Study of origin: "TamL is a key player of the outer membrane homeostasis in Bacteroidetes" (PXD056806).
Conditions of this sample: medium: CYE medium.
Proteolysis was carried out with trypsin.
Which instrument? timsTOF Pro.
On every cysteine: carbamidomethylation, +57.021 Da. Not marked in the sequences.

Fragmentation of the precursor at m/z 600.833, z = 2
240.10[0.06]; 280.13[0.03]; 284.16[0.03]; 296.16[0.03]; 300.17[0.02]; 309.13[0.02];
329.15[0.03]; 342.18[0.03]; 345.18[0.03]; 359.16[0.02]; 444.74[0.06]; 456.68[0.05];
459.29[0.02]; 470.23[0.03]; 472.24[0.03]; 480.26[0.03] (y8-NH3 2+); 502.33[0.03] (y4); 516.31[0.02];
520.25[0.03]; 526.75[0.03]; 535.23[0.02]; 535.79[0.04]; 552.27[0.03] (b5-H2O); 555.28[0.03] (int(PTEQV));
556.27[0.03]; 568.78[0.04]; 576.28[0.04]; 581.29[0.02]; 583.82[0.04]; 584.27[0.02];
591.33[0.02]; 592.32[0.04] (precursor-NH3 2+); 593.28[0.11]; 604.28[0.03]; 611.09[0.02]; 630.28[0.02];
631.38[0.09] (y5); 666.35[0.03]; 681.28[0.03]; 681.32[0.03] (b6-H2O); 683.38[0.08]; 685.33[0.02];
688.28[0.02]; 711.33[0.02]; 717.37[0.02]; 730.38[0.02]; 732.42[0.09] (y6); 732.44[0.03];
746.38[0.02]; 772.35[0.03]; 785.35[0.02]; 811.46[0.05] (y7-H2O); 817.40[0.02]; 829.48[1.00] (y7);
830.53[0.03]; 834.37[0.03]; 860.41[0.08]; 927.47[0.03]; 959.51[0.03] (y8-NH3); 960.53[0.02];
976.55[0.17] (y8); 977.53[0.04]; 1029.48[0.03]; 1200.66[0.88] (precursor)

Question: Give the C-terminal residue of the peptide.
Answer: Lysine [K].

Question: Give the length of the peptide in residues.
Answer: 10 residues long.

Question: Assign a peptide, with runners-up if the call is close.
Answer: [Gln->pyro-Glu]-QIFPTEQVKK
Probability: 0.99

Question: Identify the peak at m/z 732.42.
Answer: The peak at m/z 732.42 is the ion y6, which here means the last 6 residues (TEQVKK), charge 1+.